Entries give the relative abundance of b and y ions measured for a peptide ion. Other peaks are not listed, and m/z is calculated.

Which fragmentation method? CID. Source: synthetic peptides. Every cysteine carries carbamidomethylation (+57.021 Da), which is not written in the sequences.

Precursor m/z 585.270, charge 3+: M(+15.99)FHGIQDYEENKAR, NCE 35
• 175.119 — 3 = y1
• 244.651 — 5 = y4 2+
• 245.099 — 3 = b4 2+
• 246.156 — 7 = y2
• 295.111 — 4 = b2
• 301.641 — 1 = b5 2+
• 309.172 — 3 = y5 2+
• 365.671 — 3 = b6 2+
• 374.251 — 10 = y3
• 423.184 — 7 = b7 2+
• 432.170 — 9 = b3
• 455.225 — 74 = y7 2+
• 488.294 — 21 = y4
• 489.191 — 7 = b4
• 504.716 — 3 = b8 2+
• 512.738 — 7 = y8 2+
• 569.237 — 7 = b9 2+
• 576.768 — 28 = y9 2+
• 602.276 — 6 = b5
• 617.337 — 29 = y5
• 633.310 — 10 = y10 2+
• 661.820 — 83 = y11 2+
• 730.334 — 100 = b6
• 746.379 — 26 = y6
• 754.827 — 2 = b12 2+
• 790.346 — 5 = b13 2+
• 803.884 — 9 = y13 2+
• 845.361 — 45 = b7
• 909.442 — 9 = y7
• 1008.424 — 5 = b8
• 1024.469 — 6 = y8
• 1137.467 — 3 = b9
• 1266.510 — 2 = b10

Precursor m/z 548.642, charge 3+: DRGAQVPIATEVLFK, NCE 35
• 294.181 — 6 = y2
• 314.164 — 10 = b6 2+
• 362.690 — 16 = b7 2+
• 368.716 — 1 = y6 2+
• 404.234 — 3 = y7 2+
• 407.265 — 2 = y3
• 419.233 — 14 = b8 2+
• 454.751 — 11 = b9 2+
• 505.275 — 5 = b10 2+
• 506.334 — 4 = y4
• 509.303 — 100 = y9 2+
• 528.253 — 11 = b5
• 558.837 — 2 = y10 2+
• 569.796 — 2 = b11 2+
• 619.330 — 6 = b12 2+
• 627.321 — 54 = b6
• 635.376 — 2 = y5
• 675.872 — 18 = b13 2+
• 736.424 — 13 = y6
• 749.407 — 6 = b14 2+
• 807.461 — 12 = y7
• 837.458 — 3 = b8
• 920.545 — 3 = y8
• 1017.598 — 12 = y9

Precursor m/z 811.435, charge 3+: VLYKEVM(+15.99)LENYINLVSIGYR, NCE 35
• 338.182 — 14 = y2
• 395.204 — 35 = y3
• 440.236 — 4 = b7 2+
• 461.261 — 2 = y8 2+
• 496.778 — 2 = b8 2+
• 504.318 — 4 = b4
• 508.288 — 21 = y4
• 517.803 — 5 = y9 2+
• 561.299 — 9 = b9 2+
• 595.320 — 75 = y5
• 599.335 — 5 = y10 2+
• 618.321 — 14 = b10 2+
• 633.361 — 7 = b5
• 656.356 — 9 = y11 2+
• 694.388 — 53 = y6
• 699.852 — 63 = b11 2+
• 720.878 — 100 = y12 2+
• 732.429 — 7 = b6
• 756.394 — 30 = b12 2+
• 777.420 — 12 = y13 2+
• 850.937 — 4 = y14 2+
• 869.958 — 95 = b14 2+
• 879.464 — 11 = b7
• 900.472 — 4 = y15 2+
• 919.492 — 70 = b15 2+
• 921.515 — 58 = y8
• 963.008 — 35 = b16 2+
• 964.993 — 2 = y16 2+
• 992.549 — 12 = b8
• 1019.550 — 23 = b17 2+
• 1029.040 — 5 = y17 2+
• 1034.599 — 19 = y9
• 1048.061 — 58 = b18 2+
• 1110.572 — 7 = y18 2+
• 1121.591 — 12 = b9
• 1129.593 — 12 = b19 2+
• 1167.114 — 2 = y19 2+
• 1197.663 — 4 = y10
• 1235.634 — 5 = b10
• 1311.706 — 4 = y11
• 1398.697 — 5 = b11
• 1511.781 — 2 = b12

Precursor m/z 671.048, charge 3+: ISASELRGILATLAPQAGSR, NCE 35
• 308.164 — 12 = y6 2+
• 319.172 — 2 = y3
• 343.683 — 3 = y7 2+
• 390.210 — 3 = y4
• 450.749 — 5 = y9 2+
• 464.267 — 3 = b9 2+
• 486.267 — 3 = y10 2+
• 518.268 — 1 = y5
• 520.809 — 3 = b10 2+
• 542.809 — 3 = y11 2+
• 556.327 — 6 = b11 2+
• 606.851 — 23 = b12 2+
• 615.321 — 100 = y6
• 627.862 — 3 = y13 2+
• 663.393 — 7 = b13 2+
• 686.358 — 57 = y7
• 698.912 — 57 = b14 2+
• 799.442 — 9 = y8
• 811.467 — 2 = b16 2+
• 814.442 — 1 = b8
• 846.986 — 3 = b17 2+
• 870.492 — 1 = y17 2+
• 875.497 — 3 = b18 2+
• 900.490 — 7 = y9
• 906.010 — 2 = y18 2+
• 919.013 — 2 = b19 2+
• 927.526 — 5 = b9
• 971.527 — 3 = y10
• 1040.610 — 3 = b10
• 1111.647 — 2 = b11
• 1212.695 — 2 = b12
• 1396.816 — 2 = b14